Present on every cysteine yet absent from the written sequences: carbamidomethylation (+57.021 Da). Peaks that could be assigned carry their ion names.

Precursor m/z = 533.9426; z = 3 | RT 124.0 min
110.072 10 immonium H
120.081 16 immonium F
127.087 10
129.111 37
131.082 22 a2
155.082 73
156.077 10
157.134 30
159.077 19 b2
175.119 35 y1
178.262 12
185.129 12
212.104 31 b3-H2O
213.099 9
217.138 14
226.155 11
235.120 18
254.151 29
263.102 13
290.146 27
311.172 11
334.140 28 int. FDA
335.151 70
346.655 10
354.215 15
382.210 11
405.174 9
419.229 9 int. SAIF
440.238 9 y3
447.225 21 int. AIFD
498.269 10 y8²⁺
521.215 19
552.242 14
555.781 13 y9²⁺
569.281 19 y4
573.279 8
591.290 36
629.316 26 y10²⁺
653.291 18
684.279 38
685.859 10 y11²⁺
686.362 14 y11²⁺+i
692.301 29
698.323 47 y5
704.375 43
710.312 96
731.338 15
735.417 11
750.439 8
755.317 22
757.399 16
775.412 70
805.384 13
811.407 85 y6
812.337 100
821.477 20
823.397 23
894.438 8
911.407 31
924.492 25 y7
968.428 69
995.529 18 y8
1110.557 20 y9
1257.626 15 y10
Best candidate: ASAIFDAIIEEQHR (high, 99%)
Elemental formula: C70H110N20O23 | Calculated monoisotopic mass: 1598.8053 Da | Bonds covered: 11 of 13 | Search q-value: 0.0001 | Taxon: Rhizobium etli | Neutral mass: 1598.806 Da
Likely interfering peptide: HPGGLELAIGTFDDR, 3+, precursor 533.27. Ions: 235.120: b2, 290.146: y2, 405.174: y3, 552.242: y4, 591.290: b6, 653.291: y5, 704.375: b7, 710.312: y6, 775.412: b8, 823.397: y7, 894.438: y8

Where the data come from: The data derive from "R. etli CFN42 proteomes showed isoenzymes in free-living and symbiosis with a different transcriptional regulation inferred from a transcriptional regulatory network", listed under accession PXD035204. This one is from Rhizobium etli CFN 42. Experimental condition: strain: CFN42; material: free-living cells; setting: free-living culture; time: 6 h growth; medium: minimal medium with ammonium chloride and succinate. The proteins had been digested by trypsin. Instrument and fragmentation method: LTQ, HCD.